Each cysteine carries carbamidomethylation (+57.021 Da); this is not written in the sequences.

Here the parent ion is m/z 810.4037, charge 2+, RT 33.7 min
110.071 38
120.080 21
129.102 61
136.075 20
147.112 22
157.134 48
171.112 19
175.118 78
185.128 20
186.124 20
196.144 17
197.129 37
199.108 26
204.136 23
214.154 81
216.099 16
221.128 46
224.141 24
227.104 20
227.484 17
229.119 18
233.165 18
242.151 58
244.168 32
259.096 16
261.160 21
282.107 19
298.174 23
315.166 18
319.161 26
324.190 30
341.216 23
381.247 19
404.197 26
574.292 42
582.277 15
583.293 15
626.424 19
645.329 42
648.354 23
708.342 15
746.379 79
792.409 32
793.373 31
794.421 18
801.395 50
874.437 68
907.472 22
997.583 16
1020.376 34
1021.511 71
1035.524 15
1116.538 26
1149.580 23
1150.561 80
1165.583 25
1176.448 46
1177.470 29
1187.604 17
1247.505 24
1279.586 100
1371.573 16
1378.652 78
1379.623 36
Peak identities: y1 +R at 175.118, y6 at 574.292, y7 +A at 645.329, y10 +FQT at 1021.511, y11 +E at 1150.561, y12 +E at 1279.586, y13 +V at 1378.652, b2 +QL at 242.151, b3 +V at 341.216, b6 +EEF at 746.379, b7 +Q at 874.437, b2-H2O at 224.141, b3-NH3 at 324.190, b5-NH3 at 582.277, a2 at 214.154, precursor-H2O^2+ at 801.395, internal VE at 229.119, imm(F) at 120.080
Candidate: QLVEEFQTAGGVGER (very high, 99%)
Mods: none
Error: -1.4 ppm
Explained intensity: 45%
From protein: Carnitine O-acetyltransferase (CRAT, Q08DN5)
Species: Bos taurus
Neutral mass: 1618.793 Da
Order not shown by the fragments: Q1-L2, G10-E14

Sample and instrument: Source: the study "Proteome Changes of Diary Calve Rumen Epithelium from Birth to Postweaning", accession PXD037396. The sample material stems from Bos taurus. Recorded for this sample: strain: Holstein; material: rumen epithelium. Protein cleavage by trypsin. Run on Q Exactive HF, fragmented with HCD.